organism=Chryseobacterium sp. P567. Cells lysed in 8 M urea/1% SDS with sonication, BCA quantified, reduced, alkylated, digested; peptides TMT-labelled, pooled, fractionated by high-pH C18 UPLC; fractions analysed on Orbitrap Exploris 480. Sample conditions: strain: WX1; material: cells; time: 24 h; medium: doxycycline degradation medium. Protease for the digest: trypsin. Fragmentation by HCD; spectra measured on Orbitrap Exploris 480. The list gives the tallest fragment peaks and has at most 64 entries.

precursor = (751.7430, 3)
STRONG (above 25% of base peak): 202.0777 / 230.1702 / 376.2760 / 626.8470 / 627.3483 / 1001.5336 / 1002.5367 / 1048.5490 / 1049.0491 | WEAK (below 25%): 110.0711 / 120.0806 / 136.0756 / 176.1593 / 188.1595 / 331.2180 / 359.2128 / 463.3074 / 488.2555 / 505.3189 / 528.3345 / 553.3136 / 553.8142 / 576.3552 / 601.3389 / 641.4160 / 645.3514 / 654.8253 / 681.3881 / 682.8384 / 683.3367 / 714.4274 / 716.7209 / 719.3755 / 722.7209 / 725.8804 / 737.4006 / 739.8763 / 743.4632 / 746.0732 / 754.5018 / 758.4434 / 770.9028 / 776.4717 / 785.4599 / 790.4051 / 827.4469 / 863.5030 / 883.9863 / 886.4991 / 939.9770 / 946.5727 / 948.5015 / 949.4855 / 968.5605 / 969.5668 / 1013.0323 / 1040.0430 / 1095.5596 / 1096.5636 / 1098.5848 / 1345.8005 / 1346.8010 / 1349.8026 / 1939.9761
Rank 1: no reliable match
Measured neutral mass: 2252.207 Da